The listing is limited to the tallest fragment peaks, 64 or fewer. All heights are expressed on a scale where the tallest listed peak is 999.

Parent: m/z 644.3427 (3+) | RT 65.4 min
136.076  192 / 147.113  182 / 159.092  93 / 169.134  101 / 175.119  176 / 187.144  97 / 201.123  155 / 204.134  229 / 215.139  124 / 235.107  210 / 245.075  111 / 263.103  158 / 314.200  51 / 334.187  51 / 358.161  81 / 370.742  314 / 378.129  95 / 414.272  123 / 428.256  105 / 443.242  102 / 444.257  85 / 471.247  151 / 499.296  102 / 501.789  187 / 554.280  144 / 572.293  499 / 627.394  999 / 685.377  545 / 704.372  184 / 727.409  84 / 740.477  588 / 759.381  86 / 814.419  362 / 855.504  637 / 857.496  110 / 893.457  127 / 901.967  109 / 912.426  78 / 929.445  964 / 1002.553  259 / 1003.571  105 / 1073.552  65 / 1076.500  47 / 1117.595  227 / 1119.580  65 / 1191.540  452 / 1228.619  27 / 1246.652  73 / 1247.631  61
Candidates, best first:
1) RQWTLEDFDIGRPLGK (confident)
Intensity explained: 79%; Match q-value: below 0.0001; Protein: Aurora kinase A (Aurka, P97477); Position in protein: 117-132; Taxon: Mus musculus
Fragment ions: y1 at 147.11, y2 at 204.13, y4 at 414.27, y6 at 627.39, y6^2 at 314.20, y7 at 740.48, y7^2 at 370.74, y8 at 855.50, y8^2 at 428.26, y9^2 at 501.79, y10 at 1117.60, y11 at 1246.65, b3 at 471.25, b4 at 572.29, b5 at 685.38, b6 at 814.42, b7 at 929.45, b9 at 1191.54, b12^2 at 759.38, b4-H2O at 554.28, b5-H2O^2 at 334.19, b7-NH3 at 912.43, internal TL-CO at 187.14, internal TL at 215.14, internal DF-CO at 235.11, internal ED at 245.08, internal DF at 263.10, internal LED at 358.16, internal DFD at 378.13, immonium W at 159.09

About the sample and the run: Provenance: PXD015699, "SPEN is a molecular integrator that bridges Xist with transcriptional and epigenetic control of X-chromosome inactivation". This sample is of Mus musculus origin. Sample conditions: material: nuclear extract; extract: GFP-trap immunoprecipitate. Digestion: trypsin. Instrument and fragmentation method: Q Exactive HF-X, HCD.